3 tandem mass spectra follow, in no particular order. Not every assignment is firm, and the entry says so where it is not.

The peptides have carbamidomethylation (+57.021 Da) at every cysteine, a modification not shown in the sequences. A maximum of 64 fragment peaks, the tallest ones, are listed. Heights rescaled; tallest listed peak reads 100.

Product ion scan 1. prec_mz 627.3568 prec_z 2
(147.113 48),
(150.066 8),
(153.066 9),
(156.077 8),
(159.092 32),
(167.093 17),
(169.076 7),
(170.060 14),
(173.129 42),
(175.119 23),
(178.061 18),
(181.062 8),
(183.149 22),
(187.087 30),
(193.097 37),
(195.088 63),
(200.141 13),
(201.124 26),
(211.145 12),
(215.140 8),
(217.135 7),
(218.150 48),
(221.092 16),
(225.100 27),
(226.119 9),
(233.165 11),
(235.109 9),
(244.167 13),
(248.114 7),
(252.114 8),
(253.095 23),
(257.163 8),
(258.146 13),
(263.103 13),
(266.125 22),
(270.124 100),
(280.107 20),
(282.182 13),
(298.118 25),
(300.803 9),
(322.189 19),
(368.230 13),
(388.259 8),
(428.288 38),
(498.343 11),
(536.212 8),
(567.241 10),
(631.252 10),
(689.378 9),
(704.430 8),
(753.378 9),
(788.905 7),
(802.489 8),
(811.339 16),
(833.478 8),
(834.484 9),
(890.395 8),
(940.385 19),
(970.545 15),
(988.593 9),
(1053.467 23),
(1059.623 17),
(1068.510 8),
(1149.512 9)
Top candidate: GHASVVAMLLQK
Certainty: 99%
Formula: C55H96N16O15S
Bonds covered: 6 of 11
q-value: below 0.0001
Order not shown by the fragments: G1-H2, S4-V5, V6-M8, L10-Q11
Matched peaks: 147.113 y1; 167.093 a2; 195.088 b2; 248.114 b3-H2O; 257.163 y2-H2O; 258.146 y2-NH3; 266.125 b3; 388.259 y3; 753.378 b8; 802.489 y7; 988.593 y9; 1059.623 y10

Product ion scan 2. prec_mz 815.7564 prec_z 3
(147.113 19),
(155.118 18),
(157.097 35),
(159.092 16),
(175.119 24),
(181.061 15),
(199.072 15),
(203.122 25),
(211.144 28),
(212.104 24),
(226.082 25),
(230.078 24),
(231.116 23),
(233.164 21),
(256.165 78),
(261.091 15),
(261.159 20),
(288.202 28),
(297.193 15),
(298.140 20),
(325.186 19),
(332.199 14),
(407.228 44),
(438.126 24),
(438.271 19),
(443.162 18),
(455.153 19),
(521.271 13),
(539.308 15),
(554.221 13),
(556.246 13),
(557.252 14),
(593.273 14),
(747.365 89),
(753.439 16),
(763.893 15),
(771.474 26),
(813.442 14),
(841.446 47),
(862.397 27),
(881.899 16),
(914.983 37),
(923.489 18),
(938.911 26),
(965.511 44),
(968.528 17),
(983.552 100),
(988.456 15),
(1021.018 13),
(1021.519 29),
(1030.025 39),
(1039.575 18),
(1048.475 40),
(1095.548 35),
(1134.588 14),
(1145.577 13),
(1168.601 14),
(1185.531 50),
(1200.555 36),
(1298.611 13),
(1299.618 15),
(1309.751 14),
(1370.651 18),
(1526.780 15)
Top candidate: GVVMETFGSGNGPTKPDLIQELR
Certainty: 50%
Other possibilities: GVVMETFGSGNGPTKPDLLQELR (50%)
Matched peaks, taking the likeliest candidate: 157.097 b2; 175.119 y1; 256.165 b3; 288.202 y2; 771.474 y6; 841.446 y16^2+; 914.983 y17^2+; 965.511 y18^2+; 983.552 y8; 1021.018 y19-H2O^2+; 1021.519 y19-NH3^2+; 1030.025 y19^2+; 1095.548 y20^2+; 1309.751 y11
Likely also present: FIAVGYVDDTEFVR, 2+, precursor 815.91. Ions: 261.159 b2; 332.199 b3; 1200.555 y10; 1299.618 y11; 1370.651 y12

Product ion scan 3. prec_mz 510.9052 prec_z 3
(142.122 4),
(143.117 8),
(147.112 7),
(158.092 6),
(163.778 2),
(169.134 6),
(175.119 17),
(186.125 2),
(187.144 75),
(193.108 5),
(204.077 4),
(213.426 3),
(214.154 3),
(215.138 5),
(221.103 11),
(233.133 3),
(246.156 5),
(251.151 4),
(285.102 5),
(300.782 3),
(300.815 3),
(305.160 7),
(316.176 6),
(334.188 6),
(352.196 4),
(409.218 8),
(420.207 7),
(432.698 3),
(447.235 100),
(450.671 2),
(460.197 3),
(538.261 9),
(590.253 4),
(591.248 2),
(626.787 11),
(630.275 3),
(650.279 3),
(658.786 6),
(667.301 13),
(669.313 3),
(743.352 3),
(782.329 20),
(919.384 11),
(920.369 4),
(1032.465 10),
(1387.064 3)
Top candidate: TLHM[Oxidation]LHDEEYAR
Certainty: 99%
Formula: C65H99N19O22S
Bonds covered: 10 of 11
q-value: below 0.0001
Order not shown by the fragments: T1-L2
Matched peaks: 158.092 y1-NH3; 175.119 y1; 187.144 a2; 215.138 b2; 246.156 y2; 251.151 int(LH); 285.102 int(HM[Oxidation]); 334.188 b3-H2O; 352.196 b3; 409.218 y3; 432.698 b7^2+; 460.197 y7^2+; 538.261 y4; 590.253 y9^2+; 626.787 y10-CH4SO^2+; 650.279 y5-NH3; 658.786 y10^2+; 667.301 y5; 782.329 y6; 919.384 y7; 1032.465 y8

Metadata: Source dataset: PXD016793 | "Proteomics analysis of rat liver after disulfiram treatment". Organism(s): Rattus norvegicus. The sample: strain: Sprague-Dawley; material: liver; treatment: none (standard diet alone); dose: 0 mg/kg body weight; medium: standard diet; time: 12 weeks. The sample was digested using trypsin. Mass spectrometer Q Exactive, fragmentation HCD.